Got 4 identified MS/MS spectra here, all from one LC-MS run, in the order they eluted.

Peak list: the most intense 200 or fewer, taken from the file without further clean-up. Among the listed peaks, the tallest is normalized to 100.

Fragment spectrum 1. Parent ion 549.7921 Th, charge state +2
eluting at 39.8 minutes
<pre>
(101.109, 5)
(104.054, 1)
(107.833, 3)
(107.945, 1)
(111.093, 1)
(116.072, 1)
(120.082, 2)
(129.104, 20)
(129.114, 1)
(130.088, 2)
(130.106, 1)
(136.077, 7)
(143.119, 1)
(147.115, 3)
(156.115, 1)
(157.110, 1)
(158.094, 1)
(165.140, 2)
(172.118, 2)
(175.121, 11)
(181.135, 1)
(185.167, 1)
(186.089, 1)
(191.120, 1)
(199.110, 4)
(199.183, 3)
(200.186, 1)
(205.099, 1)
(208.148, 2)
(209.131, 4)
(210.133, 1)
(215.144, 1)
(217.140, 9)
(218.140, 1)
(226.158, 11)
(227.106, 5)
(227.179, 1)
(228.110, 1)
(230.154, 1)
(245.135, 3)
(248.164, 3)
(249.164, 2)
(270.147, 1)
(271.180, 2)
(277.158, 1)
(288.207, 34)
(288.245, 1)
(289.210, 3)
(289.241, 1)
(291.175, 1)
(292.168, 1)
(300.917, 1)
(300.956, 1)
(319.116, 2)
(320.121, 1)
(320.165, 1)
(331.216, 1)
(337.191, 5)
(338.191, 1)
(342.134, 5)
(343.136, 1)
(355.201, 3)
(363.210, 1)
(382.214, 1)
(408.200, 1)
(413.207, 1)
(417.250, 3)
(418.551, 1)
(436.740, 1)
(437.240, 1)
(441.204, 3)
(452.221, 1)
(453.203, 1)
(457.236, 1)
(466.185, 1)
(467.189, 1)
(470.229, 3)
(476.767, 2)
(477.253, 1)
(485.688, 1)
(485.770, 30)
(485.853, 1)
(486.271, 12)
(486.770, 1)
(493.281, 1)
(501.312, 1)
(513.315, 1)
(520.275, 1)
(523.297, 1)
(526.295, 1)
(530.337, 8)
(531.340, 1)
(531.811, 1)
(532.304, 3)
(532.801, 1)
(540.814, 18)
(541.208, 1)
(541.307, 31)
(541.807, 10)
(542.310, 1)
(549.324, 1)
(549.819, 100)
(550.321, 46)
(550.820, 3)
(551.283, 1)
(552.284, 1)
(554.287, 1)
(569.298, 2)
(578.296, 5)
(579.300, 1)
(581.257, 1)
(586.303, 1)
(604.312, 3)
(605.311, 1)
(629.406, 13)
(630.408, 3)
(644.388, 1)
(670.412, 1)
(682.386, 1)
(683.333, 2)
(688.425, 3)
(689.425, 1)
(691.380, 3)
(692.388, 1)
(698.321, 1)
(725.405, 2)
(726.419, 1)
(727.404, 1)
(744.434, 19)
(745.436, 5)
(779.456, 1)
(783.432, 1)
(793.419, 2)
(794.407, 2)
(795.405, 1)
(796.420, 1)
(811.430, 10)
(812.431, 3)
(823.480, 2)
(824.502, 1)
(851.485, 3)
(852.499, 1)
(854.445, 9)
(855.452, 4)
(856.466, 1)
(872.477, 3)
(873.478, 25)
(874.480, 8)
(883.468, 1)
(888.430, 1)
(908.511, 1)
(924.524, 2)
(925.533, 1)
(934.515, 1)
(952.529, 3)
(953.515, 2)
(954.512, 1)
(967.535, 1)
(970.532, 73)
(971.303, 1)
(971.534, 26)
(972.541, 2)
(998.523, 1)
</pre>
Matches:
- MIYITSNTR [90%]
Modifications: none
Precursor mass error: +14.3 ppm
Protein: YitT family protein (KII88_09060, A0AB35G117)
Taxon: Leuconostoc gelidum
Neutral mass: 1097.570 Da
Residues whose order the peaks leave open: T5-T8
Identified fragments:
y1	175.121
y5	578.296
y6	691.380
y7	854.445
y8	967.535
b2	245.135
b3	408.200
y1-18	157.110
y1-17	158.094
y6-18(2+)	337.191
a2	217.140
imm. M	104.054
imm. R	129.114
imm. Y	136.077
y5 iso1	579.300
y6 iso1	692.388
y7 iso1	855.452
Probably co-isolated: KPEDVLEIR, 2+, precursor 549.82. Ions: b2 226.158, y2 288.207, b3 355.201, y3 417.250, b4 470.229, y4 530.337, b5 569.298, y5 629.406, b6 682.386, y6 744.434, b7 811.430, y7 873.478, y8 970.532

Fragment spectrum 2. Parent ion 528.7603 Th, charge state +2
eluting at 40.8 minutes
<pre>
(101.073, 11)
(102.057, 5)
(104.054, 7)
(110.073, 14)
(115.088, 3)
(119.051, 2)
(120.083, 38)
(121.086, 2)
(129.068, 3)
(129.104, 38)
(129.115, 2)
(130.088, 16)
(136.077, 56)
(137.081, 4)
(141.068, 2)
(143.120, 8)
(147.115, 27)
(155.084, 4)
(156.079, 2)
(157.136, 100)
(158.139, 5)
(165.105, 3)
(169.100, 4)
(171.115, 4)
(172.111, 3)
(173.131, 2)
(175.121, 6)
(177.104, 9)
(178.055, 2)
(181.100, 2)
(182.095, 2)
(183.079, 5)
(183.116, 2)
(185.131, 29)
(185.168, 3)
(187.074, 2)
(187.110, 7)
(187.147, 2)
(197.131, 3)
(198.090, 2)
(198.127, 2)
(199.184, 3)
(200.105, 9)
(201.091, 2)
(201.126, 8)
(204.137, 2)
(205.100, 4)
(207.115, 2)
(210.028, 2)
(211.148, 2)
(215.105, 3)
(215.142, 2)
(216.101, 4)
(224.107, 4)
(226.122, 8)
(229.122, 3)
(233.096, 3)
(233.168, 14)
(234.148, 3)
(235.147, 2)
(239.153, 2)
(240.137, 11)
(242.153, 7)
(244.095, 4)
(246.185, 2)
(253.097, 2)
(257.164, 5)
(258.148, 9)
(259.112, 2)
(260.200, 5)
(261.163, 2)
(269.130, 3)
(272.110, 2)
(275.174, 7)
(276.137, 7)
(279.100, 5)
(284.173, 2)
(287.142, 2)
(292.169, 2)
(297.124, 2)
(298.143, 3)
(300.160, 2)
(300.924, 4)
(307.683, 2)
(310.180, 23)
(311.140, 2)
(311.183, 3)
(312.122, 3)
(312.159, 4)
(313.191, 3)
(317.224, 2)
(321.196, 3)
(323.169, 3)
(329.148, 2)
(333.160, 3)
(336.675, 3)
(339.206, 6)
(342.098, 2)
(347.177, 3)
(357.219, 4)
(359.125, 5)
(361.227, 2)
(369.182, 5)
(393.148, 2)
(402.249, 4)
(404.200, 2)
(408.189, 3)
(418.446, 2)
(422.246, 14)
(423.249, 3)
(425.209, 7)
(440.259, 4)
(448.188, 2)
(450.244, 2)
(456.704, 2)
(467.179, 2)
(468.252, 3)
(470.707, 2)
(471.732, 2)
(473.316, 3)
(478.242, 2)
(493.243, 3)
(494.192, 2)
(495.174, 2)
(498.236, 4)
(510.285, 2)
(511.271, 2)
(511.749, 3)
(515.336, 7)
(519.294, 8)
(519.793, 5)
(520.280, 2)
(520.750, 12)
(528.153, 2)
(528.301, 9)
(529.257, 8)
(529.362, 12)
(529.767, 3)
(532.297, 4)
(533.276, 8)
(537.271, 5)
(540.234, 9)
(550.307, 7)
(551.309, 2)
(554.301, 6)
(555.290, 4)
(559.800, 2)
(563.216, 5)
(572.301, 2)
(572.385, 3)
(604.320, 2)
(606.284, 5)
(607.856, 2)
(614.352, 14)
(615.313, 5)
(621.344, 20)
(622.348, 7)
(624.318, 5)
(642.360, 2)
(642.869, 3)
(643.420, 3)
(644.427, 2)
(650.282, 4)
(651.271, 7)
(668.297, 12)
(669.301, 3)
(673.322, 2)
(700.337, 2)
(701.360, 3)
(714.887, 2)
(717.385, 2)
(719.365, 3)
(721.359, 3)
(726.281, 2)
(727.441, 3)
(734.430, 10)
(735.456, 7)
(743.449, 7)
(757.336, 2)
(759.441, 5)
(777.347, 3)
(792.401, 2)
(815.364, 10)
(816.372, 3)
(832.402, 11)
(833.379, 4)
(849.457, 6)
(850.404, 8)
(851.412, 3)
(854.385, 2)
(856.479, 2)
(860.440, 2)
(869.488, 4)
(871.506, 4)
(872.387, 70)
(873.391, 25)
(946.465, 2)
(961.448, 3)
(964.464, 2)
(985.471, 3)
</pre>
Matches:
- ALGFQDDYK [99%]
Modifications: none
Precursor mass error: +12.9 ppm
Neutral mass: 1055.506 Da
Residues whose order the peaks leave open: none
Identified fragments:
y1	147.115
y2	310.180
y3	425.209
y4	540.234
y5	668.297
y6	815.364
y6(2+)	408.189
y7	872.387
y8	985.471
y8(2+)	493.243
b2	185.131
b3	242.153
y1-18	129.104
y1-17	130.088
y2-18	292.169
y5-18	650.282
y5-17	651.271
y7-18	854.385
a2	157.136
internal-LG-28	143.120
internal-LG	171.115
internal-GF-28	177.104
internal-GF	205.100
internal-QD-28	216.101
internal-QD	244.095
internal-FQ	276.137
internal-DY	279.100
internal-GFQ	333.160
internal-QDD	359.125
internal-GFQD	448.188
imm. Q	101.073
imm. F	120.083
imm. Y	136.077
imm. F iso1	121.086
imm. Y iso1	137.081
a2 iso1	158.139
y2 iso1	311.183
y5 iso1	669.301
y6 iso1	816.372
y7 iso1	873.391
Probably co-isolated: EKVTNYDLAQFQK, 3+, precursor 528.61. Ions: b2 258.148, y2 275.174, b3 357.219, y3 422.246, y4 550.307, y5 621.344, y6 734.430, y7 849.457, b7 850.404

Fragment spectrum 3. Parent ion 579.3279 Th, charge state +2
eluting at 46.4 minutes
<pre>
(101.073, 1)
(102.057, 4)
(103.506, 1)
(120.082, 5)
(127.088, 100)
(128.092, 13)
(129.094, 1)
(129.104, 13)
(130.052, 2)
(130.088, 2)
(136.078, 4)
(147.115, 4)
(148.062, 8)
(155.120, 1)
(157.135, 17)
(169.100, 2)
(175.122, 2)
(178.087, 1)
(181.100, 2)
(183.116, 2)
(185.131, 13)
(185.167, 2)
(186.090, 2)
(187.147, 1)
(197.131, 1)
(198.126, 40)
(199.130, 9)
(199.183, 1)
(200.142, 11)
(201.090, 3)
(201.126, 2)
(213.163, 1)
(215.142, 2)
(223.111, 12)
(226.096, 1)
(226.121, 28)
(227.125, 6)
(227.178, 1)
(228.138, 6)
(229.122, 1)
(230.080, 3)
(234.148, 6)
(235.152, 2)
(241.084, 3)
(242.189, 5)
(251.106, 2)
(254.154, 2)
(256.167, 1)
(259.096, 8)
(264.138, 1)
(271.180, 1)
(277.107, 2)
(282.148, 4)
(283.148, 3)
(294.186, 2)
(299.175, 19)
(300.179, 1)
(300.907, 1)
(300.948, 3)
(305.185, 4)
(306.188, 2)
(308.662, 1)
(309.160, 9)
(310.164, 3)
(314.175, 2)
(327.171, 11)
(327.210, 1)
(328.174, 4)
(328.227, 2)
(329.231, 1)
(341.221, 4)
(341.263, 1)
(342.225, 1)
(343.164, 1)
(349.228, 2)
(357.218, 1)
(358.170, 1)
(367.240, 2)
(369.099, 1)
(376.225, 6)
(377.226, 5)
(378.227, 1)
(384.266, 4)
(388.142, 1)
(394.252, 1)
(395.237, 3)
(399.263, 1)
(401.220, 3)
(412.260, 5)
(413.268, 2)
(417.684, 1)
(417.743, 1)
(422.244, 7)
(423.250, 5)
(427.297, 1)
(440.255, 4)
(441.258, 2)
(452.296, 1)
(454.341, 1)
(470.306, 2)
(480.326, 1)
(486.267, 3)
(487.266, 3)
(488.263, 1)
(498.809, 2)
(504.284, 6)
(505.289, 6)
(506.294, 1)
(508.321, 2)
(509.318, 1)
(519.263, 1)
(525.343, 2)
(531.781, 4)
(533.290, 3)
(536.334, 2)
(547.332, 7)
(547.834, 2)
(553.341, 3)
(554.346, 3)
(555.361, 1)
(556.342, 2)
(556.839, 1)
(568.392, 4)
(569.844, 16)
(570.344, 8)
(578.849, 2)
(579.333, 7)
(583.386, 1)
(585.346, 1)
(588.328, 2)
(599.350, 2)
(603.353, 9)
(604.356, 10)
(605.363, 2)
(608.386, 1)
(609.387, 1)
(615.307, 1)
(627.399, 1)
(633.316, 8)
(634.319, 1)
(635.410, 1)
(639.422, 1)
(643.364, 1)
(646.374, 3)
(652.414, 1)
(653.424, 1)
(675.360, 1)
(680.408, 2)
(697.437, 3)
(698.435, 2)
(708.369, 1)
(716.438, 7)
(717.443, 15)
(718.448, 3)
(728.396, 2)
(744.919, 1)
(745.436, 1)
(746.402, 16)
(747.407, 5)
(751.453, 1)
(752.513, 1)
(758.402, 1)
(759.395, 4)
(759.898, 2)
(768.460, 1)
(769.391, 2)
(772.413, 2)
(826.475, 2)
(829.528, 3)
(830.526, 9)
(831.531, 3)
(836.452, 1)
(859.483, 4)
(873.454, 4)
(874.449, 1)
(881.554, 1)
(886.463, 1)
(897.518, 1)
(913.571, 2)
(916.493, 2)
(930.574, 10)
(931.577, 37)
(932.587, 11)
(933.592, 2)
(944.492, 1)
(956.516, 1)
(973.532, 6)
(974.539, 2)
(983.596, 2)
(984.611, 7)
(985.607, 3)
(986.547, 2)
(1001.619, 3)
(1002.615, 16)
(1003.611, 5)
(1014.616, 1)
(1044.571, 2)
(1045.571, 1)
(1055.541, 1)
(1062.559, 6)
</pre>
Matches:
- LANILKVEEE [90%]
Modifications: none
Precursor mass error: +6.3 ppm
Protein: Ribonuclease P protein component (rnpA, A0AB35FYM7)
Taxon: Leuconostoc gelidum
Neutral mass: 1156.641 Da
Residues whose order the peaks leave open: K6-V7
Identified fragments:
y1	148.062
y2	277.107
y5	633.316
y6	746.402
y7	859.483
y8	973.532
y8(2+)	487.266
y9	1044.571
b2	185.131
b3	299.175
b4	412.260
b5	525.343
b7	752.513
b8	881.554
y1-18	130.052
y2-18	259.096
y3-18	388.142
y5-18	615.307
y6-18	728.396
b3-17	282.148
b4-18	394.252
b4-17	395.237
b5-17	508.321
a2	157.135
a3	271.180
a4	384.266
parent(2+)	579.333
imm. E	102.057
b3 iso1	300.179
y5 iso1	634.319
y6 iso1	747.407
y8 iso1	974.539
y9 iso1	1045.571

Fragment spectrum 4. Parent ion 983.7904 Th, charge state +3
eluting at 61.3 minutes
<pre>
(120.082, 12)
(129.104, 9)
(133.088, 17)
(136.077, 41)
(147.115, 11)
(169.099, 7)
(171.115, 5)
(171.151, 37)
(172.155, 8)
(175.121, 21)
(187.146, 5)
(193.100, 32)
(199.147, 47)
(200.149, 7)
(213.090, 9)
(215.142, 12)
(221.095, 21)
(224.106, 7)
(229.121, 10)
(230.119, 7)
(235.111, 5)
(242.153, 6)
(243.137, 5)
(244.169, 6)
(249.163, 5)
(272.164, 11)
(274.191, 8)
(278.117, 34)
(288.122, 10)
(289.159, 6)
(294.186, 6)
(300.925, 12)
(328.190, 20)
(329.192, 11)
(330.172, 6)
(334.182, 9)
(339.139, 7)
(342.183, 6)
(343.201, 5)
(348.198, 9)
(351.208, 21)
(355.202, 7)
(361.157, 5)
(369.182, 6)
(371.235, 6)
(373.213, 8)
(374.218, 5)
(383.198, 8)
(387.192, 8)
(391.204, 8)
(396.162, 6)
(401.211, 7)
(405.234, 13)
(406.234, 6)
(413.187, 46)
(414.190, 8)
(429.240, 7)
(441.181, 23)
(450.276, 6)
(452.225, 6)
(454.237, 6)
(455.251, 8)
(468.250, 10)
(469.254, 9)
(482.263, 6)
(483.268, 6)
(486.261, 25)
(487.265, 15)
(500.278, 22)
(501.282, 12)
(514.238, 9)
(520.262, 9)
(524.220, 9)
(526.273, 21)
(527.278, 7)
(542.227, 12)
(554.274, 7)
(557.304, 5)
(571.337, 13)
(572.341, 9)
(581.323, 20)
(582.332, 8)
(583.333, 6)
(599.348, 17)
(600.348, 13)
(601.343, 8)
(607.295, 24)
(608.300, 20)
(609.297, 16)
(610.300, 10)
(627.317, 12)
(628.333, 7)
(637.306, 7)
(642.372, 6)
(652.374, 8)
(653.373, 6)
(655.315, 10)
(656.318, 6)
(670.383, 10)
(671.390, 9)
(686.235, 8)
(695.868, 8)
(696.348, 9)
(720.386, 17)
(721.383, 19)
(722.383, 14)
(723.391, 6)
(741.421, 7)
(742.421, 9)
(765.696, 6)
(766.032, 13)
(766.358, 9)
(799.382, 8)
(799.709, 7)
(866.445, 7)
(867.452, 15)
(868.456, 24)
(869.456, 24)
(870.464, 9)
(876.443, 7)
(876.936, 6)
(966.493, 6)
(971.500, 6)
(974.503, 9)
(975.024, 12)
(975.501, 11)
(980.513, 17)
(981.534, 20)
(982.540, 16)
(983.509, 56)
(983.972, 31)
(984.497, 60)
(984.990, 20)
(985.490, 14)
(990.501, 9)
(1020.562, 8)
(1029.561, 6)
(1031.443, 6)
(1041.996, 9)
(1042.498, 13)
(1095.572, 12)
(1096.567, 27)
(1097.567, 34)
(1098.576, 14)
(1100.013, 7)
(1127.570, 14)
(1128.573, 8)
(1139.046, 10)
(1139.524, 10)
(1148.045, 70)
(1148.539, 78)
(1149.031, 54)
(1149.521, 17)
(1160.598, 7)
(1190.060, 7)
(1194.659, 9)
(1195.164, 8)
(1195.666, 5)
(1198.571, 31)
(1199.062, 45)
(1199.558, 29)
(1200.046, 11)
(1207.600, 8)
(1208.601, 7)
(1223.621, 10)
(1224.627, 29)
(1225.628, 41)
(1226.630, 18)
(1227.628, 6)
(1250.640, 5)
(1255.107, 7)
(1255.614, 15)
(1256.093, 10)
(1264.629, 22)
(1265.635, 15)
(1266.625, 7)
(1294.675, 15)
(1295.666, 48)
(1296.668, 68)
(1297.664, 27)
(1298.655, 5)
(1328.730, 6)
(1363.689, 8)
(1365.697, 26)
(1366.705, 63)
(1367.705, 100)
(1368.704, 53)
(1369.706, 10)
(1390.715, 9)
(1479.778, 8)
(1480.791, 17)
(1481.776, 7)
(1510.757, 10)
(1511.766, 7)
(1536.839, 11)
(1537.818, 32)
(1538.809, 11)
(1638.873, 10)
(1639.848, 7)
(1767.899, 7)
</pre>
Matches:
- GYGYITPDDGGEDVFVHFNGIDMVGFK [90%]
Modifications: none
Precursor mass error: +5.6 ppm
Protein: Cold-shock protein (KII88_01060, A0AB35FXI5)
Taxon: Leuconostoc gelidum
Neutral mass: 2948.349 Da
Residues whose order the peaks leave open: G1-Y2, P7-D8, D9-V14, F18-N19, G20-I21
Identified fragments:
y1	147.115
y2	294.186
y3	351.208
y4	450.276
y5	581.323
y6	696.348
y8	866.445
y10	1127.570
y11	1264.629
y12	1363.689
y13	1510.757
y19(2+)	1041.996
y21(2+)	1148.045
y22(2+)	1198.571
y23(2+)	1255.107
b2	221.095
b3	278.117
b4	441.181
b5	554.274
b6	655.315
y1-18	129.104
y3-17	334.182
y21-17(2+)	1139.524
y22-17(2+)	1190.060
b6-18	637.306
a2	193.100
a4	413.187
a5	526.273
a6	627.317
imm. F	120.082
imm. Y	136.077
a4 iso1	414.190
a5 iso1	527.278
y5 iso1	582.332
b6 iso1	656.318
y19(2+) iso1	1042.498
y10 iso1	1128.573
y21(2+) iso1	1148.539
y21(2+) iso2	1149.031
y22(2+) iso1	1199.062
y22(2+) iso2	1199.558
y23(2+) iso1	1255.614
y11 iso1	1265.635
y13 iso1	1511.766
Probably co-isolated: VVETGIAAQDLFLSDMVR, 2+, precursor 982.53. Ions: y1 175.121, b2 199.147, y2 274.191, b3 328.190, y3 405.234, b4 429.240, b5 486.261, y4 520.262, b6 599.348, y5 607.295, b7 670.383, b8 741.421, y7 867.452, y10 1223.621, y12 1365.697

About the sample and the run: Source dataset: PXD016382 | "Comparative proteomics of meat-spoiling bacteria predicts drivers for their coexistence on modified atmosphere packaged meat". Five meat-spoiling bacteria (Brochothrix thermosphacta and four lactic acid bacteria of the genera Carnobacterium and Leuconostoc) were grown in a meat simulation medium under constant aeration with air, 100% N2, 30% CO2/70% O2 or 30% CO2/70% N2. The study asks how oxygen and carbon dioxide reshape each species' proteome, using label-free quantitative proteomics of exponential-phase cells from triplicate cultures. The sample: material: bacterial cells; medium: meat simulation medium; time: exponential growth phase. Proteins were subjected to digestion with trypsin. Fragmentation: HCD; instrument: Q Exactive HF-X.